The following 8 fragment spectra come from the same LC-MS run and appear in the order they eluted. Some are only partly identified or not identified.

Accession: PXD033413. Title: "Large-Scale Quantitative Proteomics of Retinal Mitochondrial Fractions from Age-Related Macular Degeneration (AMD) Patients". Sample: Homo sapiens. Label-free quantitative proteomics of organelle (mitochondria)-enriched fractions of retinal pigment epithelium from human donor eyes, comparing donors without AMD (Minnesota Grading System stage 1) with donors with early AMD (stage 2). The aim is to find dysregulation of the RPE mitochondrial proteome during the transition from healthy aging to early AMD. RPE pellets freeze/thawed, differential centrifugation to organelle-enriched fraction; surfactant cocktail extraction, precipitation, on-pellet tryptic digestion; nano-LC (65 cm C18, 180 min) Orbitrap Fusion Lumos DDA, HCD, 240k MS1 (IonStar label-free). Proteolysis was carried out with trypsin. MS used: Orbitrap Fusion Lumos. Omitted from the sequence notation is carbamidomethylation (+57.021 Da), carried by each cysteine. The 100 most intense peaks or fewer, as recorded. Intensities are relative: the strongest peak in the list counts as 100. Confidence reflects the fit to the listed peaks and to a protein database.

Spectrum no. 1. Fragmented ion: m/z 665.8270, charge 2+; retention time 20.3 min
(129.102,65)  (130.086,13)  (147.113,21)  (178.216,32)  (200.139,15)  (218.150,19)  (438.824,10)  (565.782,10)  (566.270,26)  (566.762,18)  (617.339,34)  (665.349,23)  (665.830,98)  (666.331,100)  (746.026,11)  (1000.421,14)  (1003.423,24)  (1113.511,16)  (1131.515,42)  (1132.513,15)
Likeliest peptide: AKKD[Dehydrated]DTDDEIAK (unlikely); else AKKDD[Dehydrated]TDDEIAK (unlikely); else AKKDDTD[Dehydrated]DEIAK (unlikely); else AKKDDTDD[Dehydrated]EIAK (unlikely)
Localization is not certain.
Precursor neutral mass: 1329.639 Da
Explained peaks under the best match: prec++ 13C (666.33); prec++ (665.83); y(1)-H2O (129.10); y(10) (1131.52); y(10)++ (566.27); y(9) (1003.42); y(1) (147.11); y(2) (218.15); b(10) (1113.51); b(2) (200.14); y(10) 13C (1132.51); b(9) (1000.42); y(1)-NH3 (130.09)

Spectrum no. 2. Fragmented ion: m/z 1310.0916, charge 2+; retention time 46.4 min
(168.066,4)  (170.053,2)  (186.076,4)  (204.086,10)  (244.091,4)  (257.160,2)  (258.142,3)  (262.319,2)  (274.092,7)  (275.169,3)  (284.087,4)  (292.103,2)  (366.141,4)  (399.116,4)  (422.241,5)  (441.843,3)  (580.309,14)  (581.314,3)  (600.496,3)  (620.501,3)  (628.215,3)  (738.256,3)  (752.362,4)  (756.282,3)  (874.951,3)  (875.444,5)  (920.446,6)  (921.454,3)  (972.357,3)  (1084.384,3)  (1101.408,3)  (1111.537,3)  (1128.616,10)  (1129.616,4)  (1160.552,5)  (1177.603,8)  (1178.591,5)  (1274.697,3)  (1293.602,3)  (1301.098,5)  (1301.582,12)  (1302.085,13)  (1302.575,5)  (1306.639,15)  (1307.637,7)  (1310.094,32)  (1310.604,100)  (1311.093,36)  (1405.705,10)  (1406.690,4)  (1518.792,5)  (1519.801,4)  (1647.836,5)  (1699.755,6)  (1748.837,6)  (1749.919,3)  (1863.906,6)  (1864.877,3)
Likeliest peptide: D[Dehydrated]GEDQTQDTELVETRPAGDGTFQK (possible); else DGE[Dehydrated]DQTQDTELVETRPAGDGTFQK (unlikely); else DGED[Dehydrated]QTQDTELVETRPAGDGTFQK (unlikely)
Localization is not certain.
Precursor neutral mass: 2618.169 Da
Explained peaks under the best match: prec++ (1310.09); y(12) (1306.64); y(5) (580.31); prec-NH3++ 13C (1302.09); prec-NH3++ (1301.58); y(13) (1405.71); y(11) (1177.60); y(12) 13C (1307.64); y(17) (1863.91); y(9) (920.45); b(15) (1699.76); y(16)++ 13C (875.44); y(14) (1518.79); y(15) (1647.84); y(11)-NH3 (1160.55); prec-H2O++ (1301.10); y(3) (422.24); y(14) 13C (1519.80); b(3) (284.09); b(4) (399.12); y(7) (752.36); b(6) (628.22); b(7)-H2O (738.26); y(16)++ (874.95); b(7) (756.28); y(9) 13C (921.45); b(10) (1101.41); b(9) (972.36); y(2)-NH3 (258.14); y(2) (275.17); b(10)-NH3 (1084.38); y(5) 13C (581.31); y(2)-H2O (257.16)

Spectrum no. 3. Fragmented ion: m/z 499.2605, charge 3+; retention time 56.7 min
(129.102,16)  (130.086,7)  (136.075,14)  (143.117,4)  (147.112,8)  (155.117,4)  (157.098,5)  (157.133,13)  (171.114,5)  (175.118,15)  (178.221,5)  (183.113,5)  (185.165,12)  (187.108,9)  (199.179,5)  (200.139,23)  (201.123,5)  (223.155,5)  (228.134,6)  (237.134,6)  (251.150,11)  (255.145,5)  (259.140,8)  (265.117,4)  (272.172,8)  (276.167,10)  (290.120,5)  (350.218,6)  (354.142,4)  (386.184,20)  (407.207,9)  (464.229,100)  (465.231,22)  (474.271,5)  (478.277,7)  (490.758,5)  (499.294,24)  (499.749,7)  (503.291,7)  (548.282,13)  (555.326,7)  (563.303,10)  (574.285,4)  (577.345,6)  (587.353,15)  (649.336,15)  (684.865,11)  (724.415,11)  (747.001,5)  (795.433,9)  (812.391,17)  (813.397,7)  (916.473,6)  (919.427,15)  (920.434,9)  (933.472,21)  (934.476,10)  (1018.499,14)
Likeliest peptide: NLLHVTD[Dehydrated]TGVGMTR (possible); else NLLHVT[Dehydrated]DTGVGMTR (unlikely); else NLLHVTDT[Dehydrated]GVGMTR (unlikely)
Localization is not certain.
Taxon: Homo sapiens | Precursor neutral mass: 1494.760 Da
Explained peaks under the best match: y(4) (464.23); a(2) (200.14); y(4) 13C (465.23); b(9) (933.47); int. GV-CO (129.10); y(1) (175.12); y(9) (919.43); y(10) (1018.50); int. LH (251.15); y(2) (276.17); y(5) (563.30); b(9) 13C (934.48); y(9) 13C (920.43); y(3) (407.21); y(2)-NH3 (259.14); b(4) (478.28); int. LHV (350.22); b(2) (228.13); b(5) (577.35); int. HV (237.13); int. VT (201.12); int. LH-CO (223.16); int. GV (157.10); int. VT-H2O (183.11)

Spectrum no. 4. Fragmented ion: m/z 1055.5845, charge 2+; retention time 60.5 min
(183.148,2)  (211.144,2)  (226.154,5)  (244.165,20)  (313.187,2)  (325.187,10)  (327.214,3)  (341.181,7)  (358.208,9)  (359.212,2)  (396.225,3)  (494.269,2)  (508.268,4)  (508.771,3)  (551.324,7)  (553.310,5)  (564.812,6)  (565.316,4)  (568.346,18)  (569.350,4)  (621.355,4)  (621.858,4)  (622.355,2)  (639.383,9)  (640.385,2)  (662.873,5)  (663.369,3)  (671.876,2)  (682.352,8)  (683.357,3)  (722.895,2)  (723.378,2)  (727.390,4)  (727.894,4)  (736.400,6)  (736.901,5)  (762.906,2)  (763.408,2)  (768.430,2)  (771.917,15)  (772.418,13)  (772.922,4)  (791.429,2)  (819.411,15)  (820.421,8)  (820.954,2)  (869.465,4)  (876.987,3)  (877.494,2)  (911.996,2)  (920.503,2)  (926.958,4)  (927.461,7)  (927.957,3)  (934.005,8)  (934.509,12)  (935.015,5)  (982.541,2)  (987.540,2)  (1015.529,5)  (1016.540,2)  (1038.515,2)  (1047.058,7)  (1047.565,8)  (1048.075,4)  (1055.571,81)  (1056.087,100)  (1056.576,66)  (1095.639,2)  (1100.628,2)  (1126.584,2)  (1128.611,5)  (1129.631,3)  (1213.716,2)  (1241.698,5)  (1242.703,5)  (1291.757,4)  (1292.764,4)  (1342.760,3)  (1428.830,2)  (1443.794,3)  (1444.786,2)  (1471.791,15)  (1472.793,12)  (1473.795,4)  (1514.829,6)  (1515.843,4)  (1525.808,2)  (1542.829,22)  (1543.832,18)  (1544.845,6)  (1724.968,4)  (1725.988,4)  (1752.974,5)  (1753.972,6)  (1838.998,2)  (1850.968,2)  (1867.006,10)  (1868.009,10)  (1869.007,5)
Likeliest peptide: RVAPEEHPVLLTEAPLNPK (confident)
Modified residues: none | Formula: C95H156N26O28 | Error: -1.8 ppm | Precursor neutral mass: 2109.154 Da | Specificity: one end was not made by the enzyme
Explained peaks: b(14) (1542.83); y(2) (244.17); b(14) 13C (1543.83); y(5) (568.35); b(13) (1471.79); b(14)++ (771.92); b(7) (819.41); b(14)++ 13C (772.42); b(13) 13C (1472.79); b(17)++ 13C (934.51); int. PLN (325.19); b(17) 13C (1868.01); b(17) (1867.01); y(3) (358.21); y(6) (639.38); b(6) (682.35); b(7) 13C (820.42); b(17)++ (934.01); y(5)-NH3 (551.32); y(3)-NH3 (341.18); a(14) (1514.83); b(13)++ (736.40); b(14) 13C2 (1544.85); b(10)++ (564.81); b(16) 13C (1753.97); b(11) (1241.70); b(17) 13C2 (1869.01); b(13)++ 13C (736.90); y(2)-H2O (226.15); b(9) (1015.53); b(16) (1752.97); b(12)-H2O++ (662.87); b(17)++ 13C2 (935.02); b(5) (553.31); b(11) 13C (1242.70); b(10) (1128.61); b(13)-H2O++ (727.39); y(8) (869.47); a(14) 13C (1515.84); b(9)++ (508.27); y(12) (1291.76); b(11)++ (621.36); a(16) (1724.97); y(5) 13C (569.35); b(13)-H2O++ 13C (727.89); y(12) 13C (1292.76); b(14)++ 13C2 (772.92); b(13) 13C2 (1473.80); b(10)++ 13C (565.32); b(11)++ 13C (621.86); a(13) (1443.79); b(9)++ 13C (508.77); b(12) (1342.76); b(12)-H2O++ 13C (663.37); int. APLN (396.23); b(6) 13C (683.36); b(16)++ (876.99); b(3) (327.21); b(9) 13C (1016.54); b(11)++ 13C2 (622.36); y(7) (768.43); int. PL (211.14); b(12)++ (671.88); y(6) 13C (640.39); a(10) (1100.63); b(14)-NH3++ (763.41); y(10) (1095.64); a(9) (987.54); b(16)++ 13C (877.49); int. PL-CO (183.15); b(14)-NH3 (1525.81); y(13) (1428.83); a(13) 13C (1444.79); y(3) 13C (359.21); b(14)-H2O++ (762.91)

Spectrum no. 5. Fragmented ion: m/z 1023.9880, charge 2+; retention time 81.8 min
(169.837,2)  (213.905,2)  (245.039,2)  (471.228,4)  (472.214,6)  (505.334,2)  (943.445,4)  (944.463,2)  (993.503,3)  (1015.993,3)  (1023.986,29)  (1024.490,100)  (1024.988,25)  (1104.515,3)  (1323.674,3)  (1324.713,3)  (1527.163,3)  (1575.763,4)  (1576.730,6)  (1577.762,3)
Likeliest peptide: RAEDGSVIDYELIDQD[Dehydrated]AR (unlikely)
Precursor neutral mass: 2045.961 Da
Explained peaks: prec++ (1023.99); b(4) (472.21); b(14) (1576.73); b(9) (943.45); y(4) (471.23); y(14) (1575.76); y(9) (1104.52)

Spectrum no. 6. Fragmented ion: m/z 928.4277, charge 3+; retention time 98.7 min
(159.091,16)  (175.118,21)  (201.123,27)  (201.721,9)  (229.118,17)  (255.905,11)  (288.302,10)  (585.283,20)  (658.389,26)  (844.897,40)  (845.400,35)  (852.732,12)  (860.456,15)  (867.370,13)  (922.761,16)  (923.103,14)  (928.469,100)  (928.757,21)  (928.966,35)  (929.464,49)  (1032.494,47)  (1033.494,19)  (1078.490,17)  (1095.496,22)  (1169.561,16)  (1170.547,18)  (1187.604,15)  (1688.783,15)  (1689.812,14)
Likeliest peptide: EVISDEHGIDPTGTYHGDSDLQLER (probable)
Modified residues: none | Formula: C117H179N33O46 | Error: -2.5 ppm | Precursor neutral mass: 2782.261 Da | Specificity: one end was not made by the enzyme
Explained peaks: y(9) (1032.49); y(15)++ (844.90); y(15)++ 13C (845.40); a(2) (201.12); y(5) (658.39); b(10) (1095.50); y(1) (175.12); y(10)++ (585.28); y(9) 13C (1033.49); b(2) (229.12); y(10) (1169.56); prec-NH3+++ (922.76); y(15) (1688.78); y(7) (860.46); prec-NH3+++ 13C (923.10); b(8) (867.37)

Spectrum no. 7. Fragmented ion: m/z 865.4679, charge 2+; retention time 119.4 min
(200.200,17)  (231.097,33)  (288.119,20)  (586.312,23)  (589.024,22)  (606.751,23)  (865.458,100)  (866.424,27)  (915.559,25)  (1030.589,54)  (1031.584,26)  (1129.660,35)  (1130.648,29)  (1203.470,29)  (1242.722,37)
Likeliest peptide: TEGAELVDSVLDVVRK (probable)
Modified residues: none | Formula: C74H128N20O27 | Error: -2.6 ppm | Precursor neutral mass: 1728.921 Da | Specificity: one end was not made by the enzyme
Explained peaks: y(9) (1030.59); y(10) (1129.66); b(2) (231.10); y(9) 13C (1031.58); y(8) (915.56); b(3) (288.12)

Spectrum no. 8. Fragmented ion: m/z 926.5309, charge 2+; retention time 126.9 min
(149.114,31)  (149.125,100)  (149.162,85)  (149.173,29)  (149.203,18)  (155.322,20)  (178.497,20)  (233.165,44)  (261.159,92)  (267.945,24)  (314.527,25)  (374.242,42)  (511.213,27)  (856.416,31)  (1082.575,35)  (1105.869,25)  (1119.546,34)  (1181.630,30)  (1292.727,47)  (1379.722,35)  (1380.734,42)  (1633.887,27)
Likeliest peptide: LFLVSPLIISHEINQ[Deamidated]K (unlikely); else LFLVSPLIISHEIN[Deamidated]QK (unlikely)
Localization is not certain.
Precursor neutral mass: 1851.047 Da
Explained peaks under the best match: b(2) (261.16); y(11) (1292.73); a(2) (233.17); b(3) (374.24); y(9) (1082.58); y(7) (856.42)